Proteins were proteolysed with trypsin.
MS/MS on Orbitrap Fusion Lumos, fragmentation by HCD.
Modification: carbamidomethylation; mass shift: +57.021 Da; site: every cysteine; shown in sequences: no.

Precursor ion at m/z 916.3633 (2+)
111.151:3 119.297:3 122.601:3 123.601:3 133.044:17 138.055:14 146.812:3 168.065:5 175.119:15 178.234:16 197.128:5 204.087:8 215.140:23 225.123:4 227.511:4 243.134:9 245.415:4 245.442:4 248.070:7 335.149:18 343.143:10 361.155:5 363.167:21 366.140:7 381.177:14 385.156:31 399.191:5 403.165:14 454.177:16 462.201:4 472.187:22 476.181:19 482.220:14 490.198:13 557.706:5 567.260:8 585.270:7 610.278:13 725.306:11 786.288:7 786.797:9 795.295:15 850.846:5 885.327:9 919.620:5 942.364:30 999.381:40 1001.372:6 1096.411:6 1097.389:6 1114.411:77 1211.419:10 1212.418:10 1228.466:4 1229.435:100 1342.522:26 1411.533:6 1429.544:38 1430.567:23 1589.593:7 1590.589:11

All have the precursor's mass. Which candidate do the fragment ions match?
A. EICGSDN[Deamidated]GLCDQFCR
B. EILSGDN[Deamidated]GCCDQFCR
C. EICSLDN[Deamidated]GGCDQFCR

Answer: C (EICSLDN[Deamidated]GGCDQFCR). b and y ions matched in the spectrum: 11 for A, 9 for B and 18 for C.

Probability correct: 0.99
Peak assignments: 1229.435 y10 | 1114.411 y9 | 999.381 y8 | 1429.544 y12 | 385.156 b3-H2O | 942.364 y7 | 1342.522 y11 | 215.140 a2 | 472.187 b4-H2O | 476.181 internal CSLD | 335.149 y2 | 133.044 Imm-C(cam) | 795.295 y13^2+ | 175.119 y1 | 403.165 b3 | 482.220 y3 | 490.198 b4 | 610.278 y4 | 725.306 y5 | 1590.589 y13 iso1 | 1212.418 y10-NH3 | 343.143 internal ICS-H2O | 1211.419 y10-H2O | 885.327 y6 | 786.797 y13-H2O^2+ iso1 | 243.134 b2 | 1589.593 y13 | 248.070 internal CS | 786.288 y13-H2O^2+ | 585.270 b5-H2O | 1411.533 y12-H2O | 1097.389 y9-NH3 | 361.155 internal ICS | 557.706 y9^2+ | 225.123 b2-H2O | 462.201 a4